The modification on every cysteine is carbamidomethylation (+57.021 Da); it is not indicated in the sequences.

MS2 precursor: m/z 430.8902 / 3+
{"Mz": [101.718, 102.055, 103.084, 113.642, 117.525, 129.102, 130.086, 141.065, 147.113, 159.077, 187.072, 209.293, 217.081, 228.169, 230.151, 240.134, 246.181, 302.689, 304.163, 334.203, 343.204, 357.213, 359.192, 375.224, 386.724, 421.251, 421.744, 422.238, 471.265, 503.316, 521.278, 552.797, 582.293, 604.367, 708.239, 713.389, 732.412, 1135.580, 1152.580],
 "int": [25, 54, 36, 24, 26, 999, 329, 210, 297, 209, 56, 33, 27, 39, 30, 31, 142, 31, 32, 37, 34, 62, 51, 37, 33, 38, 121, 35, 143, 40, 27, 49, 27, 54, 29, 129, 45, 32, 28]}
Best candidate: GEKDEQTKEVK (prob. 99%)
Chemical formula: C53H91N15O22
Calculated monoisotopic mass: 1289.6463 Da
Share of listed intensity explained: 67%
Cleavages seen: 6 of 10
Species: Homo sapiens
Peak annotations:
y1-18 129.102
y1-17 130.086
y1 147.113
a2 159.077
y2 246.181
y3-18 357.213
b2 187.072
imm. E 102.055
y5 604.367
internal TKE 359.192
y9^2 552.797
y4 503.316
y2-18 228.169
y3 375.224
y5^2 302.689

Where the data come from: Sample source (organism): Homo sapiens. Recorded for this sample: run type: fraction series; material: kidney cortex biopsy, pooled; fraction: gel slice 09. For digestion, trypsin was used. Note that the instrument was Q Exactive HF.